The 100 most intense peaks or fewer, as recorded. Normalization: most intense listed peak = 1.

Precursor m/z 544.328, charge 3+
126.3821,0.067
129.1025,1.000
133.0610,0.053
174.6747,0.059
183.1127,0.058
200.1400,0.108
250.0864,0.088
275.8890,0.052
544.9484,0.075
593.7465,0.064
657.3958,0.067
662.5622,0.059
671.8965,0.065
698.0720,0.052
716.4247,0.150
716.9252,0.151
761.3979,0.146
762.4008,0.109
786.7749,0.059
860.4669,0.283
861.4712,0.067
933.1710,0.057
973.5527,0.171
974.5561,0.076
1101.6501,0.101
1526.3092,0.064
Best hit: AKTTKKIVLRLEC[Carbamidomethyl]A
Reliability: 90%
Alternatives: none
Elemental formula: C71H131N21O20S | Theoretical neutral mass: 1629.9600 Da | Share of listed intensity explained: 46% | Backbone bonds with an ion: 6 of 13 | Order taken from the database: A1-K2, T3-K5, L9-E12, C13-A14
Fragment ions:
ion	m/z
b2-NH3	183.11
b2	200.14
y2	250.09
y12²⁺	716.42
y12²⁺ 13C	716.93
y6	761.40
y6 13C	762.40
y7	860.47
y7 13C	861.47
y8	973.55
y8 13C	974.56
y9	1101.65

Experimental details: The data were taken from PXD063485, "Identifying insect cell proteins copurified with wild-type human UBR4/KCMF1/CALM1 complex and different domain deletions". Biological source: Trichoplusia ni. Sample conditions: strain: High Five cells; material: purified recombinant human UBR4/KCMF1/CALM1 complex with copurified insect proteins; extract: HisTrap affinity and size-exclusion purification. The digestion used Asp-N. The measurements used Orbitrap Exploris 480 as the mass spectrometer and HCD for fragmentation.